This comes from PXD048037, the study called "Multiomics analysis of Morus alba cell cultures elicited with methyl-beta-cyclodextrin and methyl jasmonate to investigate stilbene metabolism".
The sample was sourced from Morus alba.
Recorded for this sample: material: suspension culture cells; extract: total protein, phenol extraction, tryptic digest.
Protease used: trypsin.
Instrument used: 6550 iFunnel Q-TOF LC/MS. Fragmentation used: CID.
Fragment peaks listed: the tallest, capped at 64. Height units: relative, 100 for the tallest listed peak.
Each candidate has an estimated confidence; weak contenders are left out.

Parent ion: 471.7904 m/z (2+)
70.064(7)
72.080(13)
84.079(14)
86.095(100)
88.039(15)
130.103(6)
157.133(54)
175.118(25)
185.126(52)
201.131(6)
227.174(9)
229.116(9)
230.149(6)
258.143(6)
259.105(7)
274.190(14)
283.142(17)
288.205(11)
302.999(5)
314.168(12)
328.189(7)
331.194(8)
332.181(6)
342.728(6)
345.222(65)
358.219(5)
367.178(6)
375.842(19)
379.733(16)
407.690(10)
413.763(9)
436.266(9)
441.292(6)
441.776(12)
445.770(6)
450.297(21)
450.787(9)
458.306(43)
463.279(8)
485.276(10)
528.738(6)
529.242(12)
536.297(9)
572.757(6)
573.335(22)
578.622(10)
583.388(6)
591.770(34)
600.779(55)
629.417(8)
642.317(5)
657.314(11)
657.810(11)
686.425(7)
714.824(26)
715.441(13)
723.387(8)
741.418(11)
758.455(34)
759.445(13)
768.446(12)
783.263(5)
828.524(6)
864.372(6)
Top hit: AIEK(carb)LGLR - 90%
Mods: carbamylation on K4 | Formula: C41H75N13O12 | Cleavages seen: 7 of 7 | Neutral mass: 941.566 Da | Order not fixed by the main ion series: none
Explained peaks: 86.10 is imm. L/I | 157.13 is a2 | 175.12 is y1 | 185.13 is b2 | 288.21 is y2 | 314.17 is b3 | 328.19 is b6^2 | 345.22 is y3 | 379.73 is y6^2 | 436.27 is y7^2 | 458.31 is y4 | 463.28 is p-NH3^2 | 485.28 is b4 | 629.42 is y5 | 741.42 is y6-NH3 | 758.46 is y6 | 768.45 is b7